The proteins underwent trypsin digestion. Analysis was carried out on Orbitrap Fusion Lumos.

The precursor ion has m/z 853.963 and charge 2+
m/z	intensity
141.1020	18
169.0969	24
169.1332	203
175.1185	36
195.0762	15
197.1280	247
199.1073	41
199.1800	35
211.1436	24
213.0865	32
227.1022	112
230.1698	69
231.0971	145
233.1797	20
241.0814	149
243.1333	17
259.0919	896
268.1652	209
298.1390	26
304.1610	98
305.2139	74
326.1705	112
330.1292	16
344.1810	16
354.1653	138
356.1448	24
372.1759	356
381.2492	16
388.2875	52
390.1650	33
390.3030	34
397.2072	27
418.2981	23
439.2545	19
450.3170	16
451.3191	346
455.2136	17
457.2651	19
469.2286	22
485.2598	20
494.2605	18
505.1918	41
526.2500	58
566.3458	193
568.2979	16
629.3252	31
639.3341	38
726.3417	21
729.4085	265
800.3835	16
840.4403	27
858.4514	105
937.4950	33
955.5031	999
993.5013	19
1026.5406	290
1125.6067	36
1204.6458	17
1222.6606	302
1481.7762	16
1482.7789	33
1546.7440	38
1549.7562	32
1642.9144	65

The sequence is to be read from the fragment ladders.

The precursor's neutral mass is 1705.911 Da, given m/z 853.963 and charge 2+.

Starting from water plus a proton (19.018), the y series reads from the C-terminus:
y1 451.3191: +432.3013 = K(+304.21)
y2 566.3458: +115.0267 = D
y3 729.4085: +163.0627 = Y
y4 858.4514: +129.0429 = E
y5 955.5031: +97.0517 = P
y6 1026.5406: +71.0375 = A
y7 1125.6067: +99.0661 = V
y8 1222.6606: +97.0539 = P
Last y ion to whole peptide (MH+): 484.26 = a gap of unknown composition

b series, read from the N-terminus, beginning at a proton (1.007):
b2 259.0919: +258.0846 = perhaps E + E
b3 372.1759: +113.0840 = L/I
b4 485.2598: +113.0839 = L/I

That gives [258.0846]LLPVAPEYDK(tmtpro); these steps do not settle the rest. I and L are not distinguished.

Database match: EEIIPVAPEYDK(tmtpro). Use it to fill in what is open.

- EE: calculated 258.085, observed 258.0846
The peptide's calculated mass is 1705.910 Da.

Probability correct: 0.99
Explained peaks: 451.3191: y1, 566.3458: y2, 729.4085: y3, 858.4514: y4, 955.5031: y5, 1026.5406: y6, 1125.6067: y7, 1222.6606: y8, 259.0919: b2, 372.1759: b3, 485.2598: b4, 840.4403: y4-H2O, 937.4950: y5-H2O, 1204.6458: y8-H2O, 241.0814: b2-H2O, 354.1653: b3-H2O, 231.0971: a2, 344.1810: a3, 457.2651: a4, 141.1020: internal AP-CO, 169.0969: internal AP, 169.1332: internal PV-CO, 197.1280: internal PV, 199.1073: internal PE-CO, 211.1436: internal IP, 227.1022: internal PE, 243.1333: internal EI, 268.1652: internal PVA, 298.1390: internal APE, 381.2492: internal IPVA, 390.1650: internal PEY, 397.2072: internal VAPE, 494.2605: internal PVAPE, 505.1918: internal PEYD, 305.2139: intact tag